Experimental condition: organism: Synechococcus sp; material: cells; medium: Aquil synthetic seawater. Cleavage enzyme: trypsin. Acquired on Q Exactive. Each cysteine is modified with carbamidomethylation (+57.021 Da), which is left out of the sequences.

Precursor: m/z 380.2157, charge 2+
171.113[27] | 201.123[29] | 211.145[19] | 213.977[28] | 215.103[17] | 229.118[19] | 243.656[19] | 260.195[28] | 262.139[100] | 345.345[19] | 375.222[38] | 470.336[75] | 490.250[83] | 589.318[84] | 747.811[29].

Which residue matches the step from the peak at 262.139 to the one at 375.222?
The separation is 113.083, consistent with leucine or isoleucine (L/I) at residue mass 113.084.

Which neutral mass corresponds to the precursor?
Neutral mass = 2 × (m/z − 1.00728) = 758.417 Da.

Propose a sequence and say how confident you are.
GLVDLDK - 99%

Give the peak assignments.
- y2+, 262.139
- y3+, 375.222
- y4+, 490.250
- y5+, 589.318
- b2+, 171.113
- DL-CO internal, 201.123
- VD internal, 215.103
- DL internal, 229.118

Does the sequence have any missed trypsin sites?
There are none.

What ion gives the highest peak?
At m/z 262.139: y2+, corresponding to the last 2 residues (DK), charge 1+.

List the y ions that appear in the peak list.
y2, y3, y4 and y5.